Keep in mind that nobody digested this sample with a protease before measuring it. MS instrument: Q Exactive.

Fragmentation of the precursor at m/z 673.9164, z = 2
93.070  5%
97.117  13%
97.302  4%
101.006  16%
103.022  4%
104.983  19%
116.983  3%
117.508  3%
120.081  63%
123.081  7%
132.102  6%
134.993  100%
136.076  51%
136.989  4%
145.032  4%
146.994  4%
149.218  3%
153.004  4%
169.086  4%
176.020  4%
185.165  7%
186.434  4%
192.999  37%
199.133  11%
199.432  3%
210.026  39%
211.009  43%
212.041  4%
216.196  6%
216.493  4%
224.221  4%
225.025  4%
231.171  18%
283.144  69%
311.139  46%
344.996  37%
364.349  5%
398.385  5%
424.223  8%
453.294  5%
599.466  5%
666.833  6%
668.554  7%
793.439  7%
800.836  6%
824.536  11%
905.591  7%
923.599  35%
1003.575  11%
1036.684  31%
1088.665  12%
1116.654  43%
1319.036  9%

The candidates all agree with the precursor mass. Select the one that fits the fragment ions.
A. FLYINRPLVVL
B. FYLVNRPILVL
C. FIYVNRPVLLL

The answer is B, FYLVNRPILVL.

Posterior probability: 0.99
Peak annotations: 120.081 is immonium F, 132.102 is y1, 136.076 is immonium Y, 231.171 is y2, 283.144 is a2, 311.139 is b2, 424.223 is b3, 793.439 is b6, 824.536 is y7, 923.599 is y8, 1003.575 is b8, 1036.684 is y9, 1088.665 is a9, 1116.654 is b9